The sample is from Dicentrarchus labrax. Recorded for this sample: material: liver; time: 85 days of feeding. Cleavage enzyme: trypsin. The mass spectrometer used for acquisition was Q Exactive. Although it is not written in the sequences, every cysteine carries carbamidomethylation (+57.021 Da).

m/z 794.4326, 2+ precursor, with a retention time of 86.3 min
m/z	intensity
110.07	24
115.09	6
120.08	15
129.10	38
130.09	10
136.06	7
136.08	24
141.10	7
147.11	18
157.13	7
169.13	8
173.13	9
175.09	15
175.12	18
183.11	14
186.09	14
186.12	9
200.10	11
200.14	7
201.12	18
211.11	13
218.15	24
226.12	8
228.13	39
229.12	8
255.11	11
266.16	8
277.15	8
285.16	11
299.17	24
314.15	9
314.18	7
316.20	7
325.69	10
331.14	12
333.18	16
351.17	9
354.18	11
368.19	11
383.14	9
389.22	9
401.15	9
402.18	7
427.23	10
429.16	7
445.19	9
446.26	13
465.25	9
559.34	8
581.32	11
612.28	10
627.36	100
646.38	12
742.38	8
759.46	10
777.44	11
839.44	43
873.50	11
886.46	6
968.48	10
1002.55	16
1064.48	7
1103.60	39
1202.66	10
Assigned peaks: y1 147.11, y2 218.15, y3 333.18, y4 446.26, y5 559.34, y6 646.38, y7 759.46, y8 873.50, y9 1002.55, y10 1103.60, y11 1202.66, b2 228.13, b3 285.16, y1-H2O 129.10, y1-NH3 130.09, y2-NH3 201.12, b2-NH3 211.11, b4-H2O 368.19, a2 200.14
Assignment: INGTVTENLSLIDAK
Match probability: 0.99
Close rivals: none close
Mods: none
Chemical formula: C68H118N18O25
Calculated monoisotopic mass: 1586.8516 Da
Cleavages seen: 13 of 14
Residues the ladder does not order: I1-N2